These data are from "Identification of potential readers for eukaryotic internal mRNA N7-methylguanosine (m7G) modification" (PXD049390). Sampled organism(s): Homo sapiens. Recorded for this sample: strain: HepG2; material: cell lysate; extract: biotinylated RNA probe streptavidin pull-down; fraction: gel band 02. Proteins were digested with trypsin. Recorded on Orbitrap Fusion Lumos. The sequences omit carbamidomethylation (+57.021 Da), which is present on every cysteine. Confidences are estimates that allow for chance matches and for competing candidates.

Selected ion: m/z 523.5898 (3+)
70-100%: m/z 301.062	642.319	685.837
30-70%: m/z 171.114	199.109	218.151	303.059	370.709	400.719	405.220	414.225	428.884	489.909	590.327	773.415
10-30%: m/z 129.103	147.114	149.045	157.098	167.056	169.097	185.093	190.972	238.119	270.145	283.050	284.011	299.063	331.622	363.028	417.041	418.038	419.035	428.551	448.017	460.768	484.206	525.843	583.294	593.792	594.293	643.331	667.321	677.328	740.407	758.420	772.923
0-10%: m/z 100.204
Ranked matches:
* TPSPAAEDAREPEAK [0.90]
Formula: C65H105N19O26
Error: -0.2 ppm
Bond coverage: 7 of 14
Protein match: Symplekin (SYMPK, Q92797)
Protein's organism: Homo sapiens
Residues whose order the peaks leave open: A5-D8, A9-E13
Fragment ions:
129.103	y1-H2O+
147.114	y1+
171.114	a2+
199.109	b2+
218.151	y2+
400.719	y7++
428.551	y12+++
428.884	y12+++ isotope
484.206	internal PAAED
489.909	y14+++
593.792	y11++
594.293	y11++ isotope
642.319	y12++
677.328	y13-NH3++
685.837	y13++